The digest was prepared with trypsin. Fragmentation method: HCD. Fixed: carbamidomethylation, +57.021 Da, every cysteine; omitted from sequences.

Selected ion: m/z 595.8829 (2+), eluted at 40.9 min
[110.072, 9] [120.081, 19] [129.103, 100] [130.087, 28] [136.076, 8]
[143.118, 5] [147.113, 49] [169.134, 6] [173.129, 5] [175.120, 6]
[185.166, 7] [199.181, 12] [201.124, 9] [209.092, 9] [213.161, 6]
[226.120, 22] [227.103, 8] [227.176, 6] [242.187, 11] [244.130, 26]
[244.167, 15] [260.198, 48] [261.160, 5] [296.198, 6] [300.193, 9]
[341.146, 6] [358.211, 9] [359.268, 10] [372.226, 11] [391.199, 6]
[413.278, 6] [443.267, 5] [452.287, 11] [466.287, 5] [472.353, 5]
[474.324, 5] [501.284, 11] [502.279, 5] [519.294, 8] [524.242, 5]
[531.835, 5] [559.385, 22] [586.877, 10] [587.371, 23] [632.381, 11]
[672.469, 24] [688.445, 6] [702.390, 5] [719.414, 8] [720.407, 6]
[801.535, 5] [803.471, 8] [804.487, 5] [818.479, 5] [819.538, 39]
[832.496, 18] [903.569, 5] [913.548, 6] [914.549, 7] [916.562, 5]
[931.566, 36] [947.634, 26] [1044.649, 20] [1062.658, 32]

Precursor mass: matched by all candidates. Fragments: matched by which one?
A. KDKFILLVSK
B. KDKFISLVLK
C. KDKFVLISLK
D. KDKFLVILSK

B, peptide KDKFISLVLK. Match counts for b and y ions: 13 for A, 20 for B, 14 for C and 13 for D.

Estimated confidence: 0.99
Fragment assignments: {"y1-H2O": 129.10, "y1": 147.11, "y2": 260.20, "y7": 819.54, "b8": 931.57, "y9": 1062.66, "y1-NH3": 130.09, "y8": 947.63, "b2": 244.13, "y6": 672.47, "parent-NH3++": 587.37, "y5": 559.39, "b2-H2O": 226.12, "b9": 1044.65, "imm F": 120.08, "b7": 832.50, "b4-H2O": 501.28, "b5": 632.38, "b3": 372.23, "y2-H2O": 242.19, "y3": 359.27, "parent-H2O++": 586.88, "int SLV": 300.19, "int IS": 201.12, "b2-NH3": 227.10, "b4": 519.29, "b6": 719.41, "int LV-CO": 185.17, "int DKF": 391.20, "int LV": 213.16, "b8-H2O": 913.55, "int ISLV": 413.28, "int FI": 261.16, "y4": 472.35, "y8++": 474.32, "a8": 903.57, "int IS-CO": 173.13, "y7-H2O": 801.54, "y9++": 531.84, "b8++": 466.29, "b6-NH3": 702.39}